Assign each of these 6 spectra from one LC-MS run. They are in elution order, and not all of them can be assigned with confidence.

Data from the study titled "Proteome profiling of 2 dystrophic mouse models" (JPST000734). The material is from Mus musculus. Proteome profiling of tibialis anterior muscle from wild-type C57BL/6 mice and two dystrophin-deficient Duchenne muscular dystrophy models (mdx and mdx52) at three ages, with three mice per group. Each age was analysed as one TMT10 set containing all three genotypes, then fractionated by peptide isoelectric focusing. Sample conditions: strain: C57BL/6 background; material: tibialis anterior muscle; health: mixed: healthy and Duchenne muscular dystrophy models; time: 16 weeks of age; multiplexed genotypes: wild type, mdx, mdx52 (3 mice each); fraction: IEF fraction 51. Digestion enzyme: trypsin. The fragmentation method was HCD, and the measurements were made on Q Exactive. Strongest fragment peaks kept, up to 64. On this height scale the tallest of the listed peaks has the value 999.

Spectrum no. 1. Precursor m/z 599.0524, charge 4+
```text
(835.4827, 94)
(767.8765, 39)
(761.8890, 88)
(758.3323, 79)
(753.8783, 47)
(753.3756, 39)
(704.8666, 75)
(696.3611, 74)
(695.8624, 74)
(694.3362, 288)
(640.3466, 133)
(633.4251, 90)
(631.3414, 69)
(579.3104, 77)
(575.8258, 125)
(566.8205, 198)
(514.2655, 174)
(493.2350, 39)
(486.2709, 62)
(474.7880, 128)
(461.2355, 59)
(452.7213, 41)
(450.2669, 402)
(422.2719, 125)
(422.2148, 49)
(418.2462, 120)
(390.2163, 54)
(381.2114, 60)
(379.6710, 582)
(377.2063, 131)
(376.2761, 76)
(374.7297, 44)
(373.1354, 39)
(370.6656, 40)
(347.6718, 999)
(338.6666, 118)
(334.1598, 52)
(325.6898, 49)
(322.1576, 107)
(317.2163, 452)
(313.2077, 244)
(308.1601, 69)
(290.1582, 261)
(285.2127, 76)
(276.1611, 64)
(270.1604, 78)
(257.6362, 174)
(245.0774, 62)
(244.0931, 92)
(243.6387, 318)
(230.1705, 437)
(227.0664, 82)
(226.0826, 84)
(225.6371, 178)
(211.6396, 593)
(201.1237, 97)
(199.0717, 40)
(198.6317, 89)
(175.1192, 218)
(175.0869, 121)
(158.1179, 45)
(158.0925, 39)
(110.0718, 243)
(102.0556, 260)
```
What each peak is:
m/z 102.0556: imm(E)
m/z 110.0718: imm(H)
m/z 158.0925: y1-NH3
m/z 175.1192: y1
m/z 230.1705: whole tag
m/z 257.6362: b2(2+)
m/z 317.2163: y3(2+)
m/z 322.1576: b3(2+)
m/z 370.6656: b4-H2O(2+)
m/z 373.1354: internal-NEE
m/z 374.7297: y4(2+)
m/z 377.2063: b1
m/z 379.6710: b4(2+)
m/z 418.2462: y5(2+)
m/z 450.2669: b2-CH4SO
m/z 474.7880: y6(2+)
m/z 486.2709: a2
m/z 493.2350: b6(2+)
m/z 514.2655: b2
m/z 566.8205: y7-H2O(2+)
m/z 575.8258: y7(2+)
m/z 579.3104: b3-CH4SO
m/z 631.3414: y8-H2O(2+)
m/z 633.4251: y3
m/z 640.3466: y8(2+)
m/z 694.3362: b4-CH4SO
m/z 695.8624: y9-H2O(2+)
m/z 696.3611: y9-NH3(2+)
m/z 704.8666: y9(2+)
m/z 753.3756: y10-NH3(2+)
m/z 753.8783: y10-NH3(2+) M+1
m/z 758.3323: b4
m/z 761.8890: y10(2+)
m/z 835.4827: y5
Match: [TMT6plex]-M[Oxidation]HEDINEEW[Oxidation]ISDK[TMT6plex]TR
Assignment confidence: high
Matched intensity: 55% | Bond coverage: 13 of 14 | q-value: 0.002 | Organism: Mus musculus | Observed mass: 2392.180 Da | Residues the ladder does not order: K13-T14

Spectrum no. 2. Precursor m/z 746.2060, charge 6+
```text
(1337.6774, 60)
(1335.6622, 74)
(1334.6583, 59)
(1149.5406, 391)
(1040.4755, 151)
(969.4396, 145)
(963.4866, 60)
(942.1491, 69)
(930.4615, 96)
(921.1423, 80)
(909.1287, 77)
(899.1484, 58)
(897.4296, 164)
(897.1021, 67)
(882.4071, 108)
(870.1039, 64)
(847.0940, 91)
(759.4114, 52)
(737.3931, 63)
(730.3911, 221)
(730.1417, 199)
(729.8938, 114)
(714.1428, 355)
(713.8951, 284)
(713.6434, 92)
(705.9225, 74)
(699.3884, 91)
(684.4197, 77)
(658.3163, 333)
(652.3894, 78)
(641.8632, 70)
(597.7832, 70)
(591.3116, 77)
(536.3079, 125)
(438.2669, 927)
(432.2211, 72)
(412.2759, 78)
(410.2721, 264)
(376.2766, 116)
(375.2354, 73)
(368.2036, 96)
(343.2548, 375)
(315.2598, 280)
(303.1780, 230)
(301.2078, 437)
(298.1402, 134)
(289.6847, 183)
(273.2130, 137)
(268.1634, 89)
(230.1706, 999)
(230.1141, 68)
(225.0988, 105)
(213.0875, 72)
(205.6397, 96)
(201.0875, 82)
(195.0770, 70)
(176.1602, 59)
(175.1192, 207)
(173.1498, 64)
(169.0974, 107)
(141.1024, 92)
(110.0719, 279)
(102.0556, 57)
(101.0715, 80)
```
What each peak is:
m/z 101.0715: imm(Q)
m/z 102.0556: imm(E)
m/z 110.0719: imm(H)
m/z 175.1192: y1
m/z 230.1706: whole tag
m/z 268.1634: b3(2+)
m/z 273.2130: a1
m/z 298.1402: internal-PAE
m/z 301.2078: b1
m/z 303.1780: y2
m/z 368.2036: b5(2+)
m/z 410.2721: a2
m/z 432.2211: y3
m/z 438.2669: b2
m/z 658.3163: y5
m/z 699.3884: internal-PK[TMT6plex]ED
m/z 882.4071: y7
m/z 897.1021: b20(3+)
m/z 897.4296: b20(3+) M+1
m/z 969.4396: y8
m/z 1040.4755: y9
Match: [TMT6plex]-AHPAEM[Oxidation]PK[TMT6plex]EDSTTFANREDSVVAETQLASHSPEEQR as its M+3 isotope
Assignment confidence: moderate
Alternative assignments: [TMT6plex]-AHPAEMP[Oxidation]K[TMT6plex]EDSTTFANREDSVVAETQLASHSPEEQR as its M+3 isotope [very low]
Organism: Mus musculus | Observed mass: 4471.192 Da (M+3 peak)

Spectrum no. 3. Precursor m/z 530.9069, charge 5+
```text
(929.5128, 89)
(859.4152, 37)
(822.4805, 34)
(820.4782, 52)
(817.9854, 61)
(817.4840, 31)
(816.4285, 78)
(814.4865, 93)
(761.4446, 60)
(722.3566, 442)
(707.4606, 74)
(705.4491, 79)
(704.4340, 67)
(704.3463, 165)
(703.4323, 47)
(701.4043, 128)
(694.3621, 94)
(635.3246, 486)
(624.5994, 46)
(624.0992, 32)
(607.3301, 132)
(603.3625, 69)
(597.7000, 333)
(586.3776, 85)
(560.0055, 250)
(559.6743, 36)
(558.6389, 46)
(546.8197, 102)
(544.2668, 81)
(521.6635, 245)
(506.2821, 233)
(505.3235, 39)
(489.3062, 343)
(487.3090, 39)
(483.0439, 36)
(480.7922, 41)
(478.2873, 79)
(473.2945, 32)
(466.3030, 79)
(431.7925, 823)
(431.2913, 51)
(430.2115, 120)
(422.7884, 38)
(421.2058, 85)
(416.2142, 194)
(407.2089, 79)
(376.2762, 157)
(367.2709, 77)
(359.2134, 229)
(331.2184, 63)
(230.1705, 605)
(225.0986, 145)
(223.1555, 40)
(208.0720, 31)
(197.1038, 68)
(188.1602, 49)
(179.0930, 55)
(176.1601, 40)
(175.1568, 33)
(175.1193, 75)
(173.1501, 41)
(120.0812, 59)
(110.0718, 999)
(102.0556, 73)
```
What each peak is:
m/z 102.0556: imm(E)
m/z 110.0718: imm(H)
m/z 120.0812: imm(F)
m/z 197.1038: internal-SH-CO
m/z 225.0986: internal-SH
m/z 230.1705: whole tag
m/z 331.2184: a1
m/z 359.2134: b1
m/z 367.2709: y2(2+)
m/z 376.2762: y1
m/z 421.2058: b5-H2O(2+)
m/z 422.7884: y3-H2O(2+)
m/z 430.2115: b5(2+)
m/z 431.7925: y3(2+)
m/z 473.2945: internal-DK[TMT6plex]
m/z 478.2873: a2
m/z 480.7922: y4-NH3(2+)
m/z 487.3090: internal-EK[TMT6plex]
m/z 489.3062: y4(2+)
m/z 506.2821: b2
m/z 521.6635: y7(3+)
m/z 544.2668: b7(2+)
m/z 546.8197: y5(2+)
m/z 560.0055: y8(3+)
m/z 586.3776: internal-LDK[TMT6plex]
m/z 597.7000: y9(3+)
m/z 603.3625: y6(2+)
m/z 607.3301: a3
m/z 635.3246: b3
m/z 694.3621: a4
m/z 701.4043: internal-DK[TMT6plex]LD
m/z 704.3463: b4-H2O
m/z 722.3566: b4
m/z 859.4152: b5
Match: [TMT6plex]-EFESHLDK[TMT6plex]LDN[Deamidated]EK[TMT6plex]K[TMT6plex] as its M+1 isotope
Assignment confidence: high
Matched intensity: 80% | Bond coverage: 13 of 13 | Organism: Mus musculus | Observed mass: 2649.498 Da (M+1 peak) | Residues the ladder does not order: none

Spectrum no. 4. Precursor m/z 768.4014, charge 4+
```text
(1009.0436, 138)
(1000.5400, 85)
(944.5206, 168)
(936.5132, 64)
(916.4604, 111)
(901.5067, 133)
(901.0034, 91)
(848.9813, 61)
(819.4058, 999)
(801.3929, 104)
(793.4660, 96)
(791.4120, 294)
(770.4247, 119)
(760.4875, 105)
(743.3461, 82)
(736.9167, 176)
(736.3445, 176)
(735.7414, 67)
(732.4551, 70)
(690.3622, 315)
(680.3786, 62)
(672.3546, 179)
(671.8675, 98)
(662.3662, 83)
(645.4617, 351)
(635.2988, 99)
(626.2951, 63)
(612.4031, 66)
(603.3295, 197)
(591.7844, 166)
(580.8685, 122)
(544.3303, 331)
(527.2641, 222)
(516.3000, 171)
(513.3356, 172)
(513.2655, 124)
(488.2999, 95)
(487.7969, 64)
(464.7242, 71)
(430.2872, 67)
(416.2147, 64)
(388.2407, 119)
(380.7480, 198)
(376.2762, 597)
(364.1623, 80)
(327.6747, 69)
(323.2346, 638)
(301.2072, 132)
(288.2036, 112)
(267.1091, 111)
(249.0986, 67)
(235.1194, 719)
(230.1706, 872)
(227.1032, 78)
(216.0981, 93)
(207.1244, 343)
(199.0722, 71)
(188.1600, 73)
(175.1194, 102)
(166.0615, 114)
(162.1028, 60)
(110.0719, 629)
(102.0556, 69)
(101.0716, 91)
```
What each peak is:
m/z 101.0716: imm(Q)
m/z 102.0556: imm(E)
m/z 110.0719: imm(H)
m/z 207.1244: internal-PH-CO
m/z 216.0981: internal-SQ
m/z 227.1032: internal-EP
m/z 230.1706: whole tag
m/z 235.1194: internal-PH
m/z 249.0986: internal-HE-H2O
m/z 267.1091: internal-HE
m/z 301.2072: b1
m/z 323.2346: y3(2+)
m/z 364.1623: internal-EPH
m/z 376.2762: y1
m/z 380.7480: y4(2+)
m/z 388.2407: b2
m/z 416.2147: internal-SSQL
m/z 487.7969: y6(2+)
m/z 488.2999: a3
m/z 516.3000: b3
m/z 527.2641: b8(2+)
m/z 591.7844: b9(2+)
m/z 603.3295: b4
m/z 626.2951: b10-H2O(2+)
m/z 635.2988: b10(2+)
m/z 645.4617: y3
m/z 662.3662: a5
m/z 671.8675: y9-NH3(2+)
m/z 672.3546: b5-H2O
m/z 680.3786: y9(2+)
m/z 690.3622: b5
m/z 736.9167: y10(2+)
m/z 760.4875: y4
m/z 791.4120: a6
m/z 793.4660: y11(2+)
m/z 801.3929: b6-H2O
m/z 819.4058: b6
m/z 848.9813: y12-NH3(2+)
m/z 901.0034: y13(2+)
m/z 901.5067: y13(2+) M+1
m/z 916.4604: b7
m/z 944.5206: y14(2+)
m/z 1000.5400: y15-NH3(2+)
m/z 1009.0436: y15(2+)
Match: [TMT6plex]-ASQSSEPHESSQLLQQEVDDLRK[TMT6plex] as its M+1 isotope
Assignment confidence: very high
Matched intensity: 82% | Bond coverage: 17 of 22 | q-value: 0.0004 | Organism: Mus musculus | Observed mass: 3069.576 Da (M+1 peak) | Residues the ladder does not order: S11-Q12, Q15-E17, V18-D19, L21-R22

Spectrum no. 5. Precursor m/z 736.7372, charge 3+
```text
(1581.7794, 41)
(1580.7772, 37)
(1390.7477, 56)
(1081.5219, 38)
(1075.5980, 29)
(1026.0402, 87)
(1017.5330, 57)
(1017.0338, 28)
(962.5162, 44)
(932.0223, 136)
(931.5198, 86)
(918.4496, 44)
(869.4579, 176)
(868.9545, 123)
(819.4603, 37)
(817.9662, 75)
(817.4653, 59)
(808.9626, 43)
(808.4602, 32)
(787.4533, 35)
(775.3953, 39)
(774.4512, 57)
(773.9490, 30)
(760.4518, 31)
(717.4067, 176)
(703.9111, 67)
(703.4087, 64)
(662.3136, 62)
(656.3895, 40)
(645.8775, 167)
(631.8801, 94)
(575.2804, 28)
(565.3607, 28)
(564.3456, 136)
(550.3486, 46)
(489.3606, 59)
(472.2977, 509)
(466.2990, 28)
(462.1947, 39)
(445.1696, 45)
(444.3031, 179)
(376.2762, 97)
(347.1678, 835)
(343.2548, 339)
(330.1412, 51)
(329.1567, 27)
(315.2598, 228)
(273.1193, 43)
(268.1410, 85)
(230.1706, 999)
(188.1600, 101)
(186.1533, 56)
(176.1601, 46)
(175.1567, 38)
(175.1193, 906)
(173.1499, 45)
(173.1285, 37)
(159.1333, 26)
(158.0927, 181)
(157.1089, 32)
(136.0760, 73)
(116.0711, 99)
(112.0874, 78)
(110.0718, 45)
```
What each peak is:
m/z 112.0874: imm(R-NH3)
m/z 136.0760: imm(Y)
m/z 157.1089: y1-H2O
m/z 158.0927: y1-NH3
m/z 175.1193: y1
m/z 230.1706: whole tag
m/z 273.1193: y2-NH3
m/z 315.2598: a1
m/z 329.1567: y3-H2O
m/z 330.1412: y3-NH3
m/z 343.2548: b1
m/z 347.1678: y3
m/z 444.3031: a2
m/z 445.1696: y4-NH3
m/z 462.1947: y4
m/z 472.2977: b2
m/z 564.3456: b6(2+)
m/z 575.2804: y5
m/z 645.8775: b7(2+)
m/z 656.3895: internal-PSNK[TMT6plex]
m/z 662.3136: y6
m/z 717.4067: b8(2+)
m/z 773.9490: b9(2+)
m/z 775.3953: y7
m/z 808.4602: b10-H2O(2+)
m/z 808.9626: b10-H2O(2+) M+1
m/z 817.4653: b10(2+)
m/z 817.9662: b10(2+) M+1
m/z 819.4603: internal-PSNK[TMT6plex]Y
m/z 868.9545: y13(2+)
m/z 869.4579: y13(2+) M+1
m/z 918.4496: y8
m/z 931.5198: b12(2+)
m/z 932.0223: b12(2+) M+1
m/z 962.5162: internal-PSNK[TMT6plex]YE[Methyl]
m/z 1081.5219: y9
Match: [TMT6plex]-LEPSNK[TMT6plex]YE[Methyl]ISIDGDR
Assignment confidence: high
Matched intensity: 80% | Bond coverage: 10 of 14 | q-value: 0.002 | Organism: Mus musculus | Observed mass: 2207.190 Da | Residues the ladder does not order: P3-K6, G13-D14

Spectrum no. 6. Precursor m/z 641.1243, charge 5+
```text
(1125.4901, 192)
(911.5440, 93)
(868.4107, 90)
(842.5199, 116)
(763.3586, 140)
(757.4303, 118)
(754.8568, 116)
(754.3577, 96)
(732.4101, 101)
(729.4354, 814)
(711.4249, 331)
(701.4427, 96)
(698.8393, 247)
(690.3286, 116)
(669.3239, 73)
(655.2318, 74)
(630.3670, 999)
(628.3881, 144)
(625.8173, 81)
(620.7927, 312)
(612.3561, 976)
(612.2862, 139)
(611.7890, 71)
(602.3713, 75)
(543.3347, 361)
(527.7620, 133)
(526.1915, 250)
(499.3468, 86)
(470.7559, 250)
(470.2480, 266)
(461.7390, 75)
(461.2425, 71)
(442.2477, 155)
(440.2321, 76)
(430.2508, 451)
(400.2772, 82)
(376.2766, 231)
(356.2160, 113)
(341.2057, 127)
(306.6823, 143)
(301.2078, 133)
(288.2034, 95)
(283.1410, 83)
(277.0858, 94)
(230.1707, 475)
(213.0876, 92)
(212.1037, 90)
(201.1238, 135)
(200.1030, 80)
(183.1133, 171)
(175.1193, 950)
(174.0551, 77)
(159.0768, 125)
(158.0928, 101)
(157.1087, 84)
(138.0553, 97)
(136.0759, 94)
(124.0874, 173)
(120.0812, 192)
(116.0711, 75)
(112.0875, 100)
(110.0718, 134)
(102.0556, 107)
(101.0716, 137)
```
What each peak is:
m/z 101.0716: imm(Q)
m/z 102.0556: imm(E)
m/z 110.0718: imm(H)
m/z 112.0875: imm(R-NH3)
m/z 157.1087: y1-H2O
m/z 158.0928: y1-NH3
m/z 159.0768: internal-SA
m/z 175.1193: y1
m/z 183.1133: internal-LS-H2O
m/z 200.1030: internal-AQ
m/z 201.1238: internal-LS
m/z 230.1707: whole tag
m/z 277.0858: internal-M[Oxidation]E
m/z 301.2078: b1
m/z 341.2057: y5(2+)
m/z 430.2508: b2
m/z 461.2425: y7-H2O(2+)
m/z 461.7390: y7-NH3(2+)
m/z 470.2480: y7(2+)
m/z 527.7620: y8(2+)
m/z 543.3347: b3
m/z 602.3713: a4
m/z 611.7890: y10-H2O(2+)
m/z 612.2862: y10-NH3(2+)
m/z 612.3561: b4-H2O
m/z 620.7927: y10(2+)
m/z 630.3670: b4
m/z 690.3286: y12-NH3(2+)
m/z 698.8393: y12(2+)
m/z 701.4427: a5
m/z 711.4249: b5-H2O
m/z 729.4354: b5
m/z 754.3577: y13-H2O(2+)
m/z 754.8568: y13-H2O(2+) M+1
m/z 763.3586: y13(2+)
m/z 842.5199: b6
m/z 868.4107: y15-H2O(2+)
m/z 911.5440: b7-H2O
Match: [TMT6plex]-AELSVLSAQTAM[Oxidation]EVEGVGEDEEHRGRR as its M+1 isotope
Assignment confidence: very high
Matched intensity: 74% | Bond coverage: 13 of 26 | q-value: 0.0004 | Organism: Mus musculus | Observed mass: 3200.585 Da (M+1 peak) | Residues the ladder does not order: S7-V14, G16-V17, G18-E19, H23-R26